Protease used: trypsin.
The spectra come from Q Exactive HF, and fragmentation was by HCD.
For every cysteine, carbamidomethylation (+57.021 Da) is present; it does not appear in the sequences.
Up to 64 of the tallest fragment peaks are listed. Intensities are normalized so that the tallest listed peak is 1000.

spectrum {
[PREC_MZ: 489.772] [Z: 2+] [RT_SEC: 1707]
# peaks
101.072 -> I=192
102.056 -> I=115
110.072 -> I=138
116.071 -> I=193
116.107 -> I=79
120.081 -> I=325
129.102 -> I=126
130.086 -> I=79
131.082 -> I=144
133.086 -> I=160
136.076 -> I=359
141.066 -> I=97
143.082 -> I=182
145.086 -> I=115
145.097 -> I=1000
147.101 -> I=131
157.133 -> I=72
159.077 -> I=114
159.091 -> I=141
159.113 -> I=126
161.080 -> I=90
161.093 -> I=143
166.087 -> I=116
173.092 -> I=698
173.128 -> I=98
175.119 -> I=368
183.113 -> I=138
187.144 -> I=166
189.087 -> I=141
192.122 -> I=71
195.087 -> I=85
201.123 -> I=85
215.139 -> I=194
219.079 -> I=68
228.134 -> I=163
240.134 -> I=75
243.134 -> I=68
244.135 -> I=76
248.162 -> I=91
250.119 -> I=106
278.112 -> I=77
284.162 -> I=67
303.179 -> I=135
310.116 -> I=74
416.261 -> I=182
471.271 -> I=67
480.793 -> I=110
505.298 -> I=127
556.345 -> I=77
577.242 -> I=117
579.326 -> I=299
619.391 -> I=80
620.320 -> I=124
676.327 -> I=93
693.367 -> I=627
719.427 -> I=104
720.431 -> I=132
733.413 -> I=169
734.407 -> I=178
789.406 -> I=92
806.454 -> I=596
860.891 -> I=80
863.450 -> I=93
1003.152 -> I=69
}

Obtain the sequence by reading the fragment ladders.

The precursor sits at m/z 489.772 with charge 2+, so the neutral mass is 977.529 Da.

The y ladder begins at 19.018 (water plus a proton) and is read from the C-terminus:
y1 175.119: +156.101 = R
y2 303.179: +128.060 = Q
y3 416.261: +113.082 = L/I
y4 579.326: +163.065 = Y
y5 693.367: +114.041 = N
y6 806.454: +113.087 = L/I
Beyond the last y ion, up to the whole peptide (MH+): 172.08 = a gap consistent with A + T

Combined: <172.08>LNYLQR. These steps give only the mass of each gap. Each L may be isoleucine.

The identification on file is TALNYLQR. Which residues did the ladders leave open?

- TA: calculated 172.085, observed 172.08
Calculated mass 977.529 Da; observed 977.529 Da.

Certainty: 0.99
Fragment annotation: immonium Q 101.072, immonium Y 136.076, a2 145.097, b2 173.092, y1 175.119, y2 303.179, y3 416.261, y4 579.326, y5 693.367, y6 806.454